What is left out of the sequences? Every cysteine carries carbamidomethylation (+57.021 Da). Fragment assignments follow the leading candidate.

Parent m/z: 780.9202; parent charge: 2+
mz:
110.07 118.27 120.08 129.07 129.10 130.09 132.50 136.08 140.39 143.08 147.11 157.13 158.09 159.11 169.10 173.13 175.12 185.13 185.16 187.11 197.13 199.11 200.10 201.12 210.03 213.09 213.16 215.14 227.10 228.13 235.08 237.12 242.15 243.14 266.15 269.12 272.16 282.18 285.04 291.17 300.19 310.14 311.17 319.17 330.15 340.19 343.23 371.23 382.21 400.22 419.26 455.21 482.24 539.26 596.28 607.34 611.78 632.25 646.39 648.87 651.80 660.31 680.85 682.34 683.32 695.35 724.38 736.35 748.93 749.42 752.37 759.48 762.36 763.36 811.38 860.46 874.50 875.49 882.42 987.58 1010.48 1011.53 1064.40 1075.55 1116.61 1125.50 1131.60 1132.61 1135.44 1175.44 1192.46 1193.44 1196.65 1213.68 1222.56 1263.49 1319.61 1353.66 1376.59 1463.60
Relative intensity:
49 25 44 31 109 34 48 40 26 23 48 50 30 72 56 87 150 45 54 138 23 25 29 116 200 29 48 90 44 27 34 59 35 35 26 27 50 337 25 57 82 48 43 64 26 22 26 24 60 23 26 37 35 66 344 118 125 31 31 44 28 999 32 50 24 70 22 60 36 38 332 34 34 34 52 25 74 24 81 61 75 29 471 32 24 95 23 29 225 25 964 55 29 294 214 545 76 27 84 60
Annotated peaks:
m/z 147.11: y1
m/z 291.17: y3
m/z 419.26: y4
m/z 646.39: y6
m/z 759.48: y7
m/z 874.50: y8
m/z 987.58: y9
m/z 1213.68: y11
m/z 607.34: y11++
m/z 680.85: y12++
m/z 724.38: y13++
m/z 201.12: b2
m/z 129.10: y1-H2O
m/z 130.09: y1-NH3
m/z 1196.65: y11-NH3
m/z 648.87: y12-CH4SO++
m/z 330.15: b3-H2O
m/z 173.13: a2
Sequences that fit:
1. ISM[Oxidation]PEIDLNLKGSK - very likely, 90%
Chemical formula: C67H117N17O23S; Calculated monoisotopic mass: 1559.8229 Da; Error: +1.9 ppm; Intensity explained: 13%; Backbone bonds with an ion: 10 of 13; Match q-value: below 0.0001; Protein match: Neuroblast differentiation-associated protein AHNAK (AHNAK, Q09666); Position in protein: 3293-3306; Order taken from the database: P4-E5, N9-L10, G12-S13

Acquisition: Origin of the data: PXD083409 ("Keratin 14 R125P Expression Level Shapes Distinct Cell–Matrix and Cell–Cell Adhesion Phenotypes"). In terms of species, the sample is from Homo sapiens. Protein digestion was performed with trypsin. The spectra were recorded on Q Exactive HF.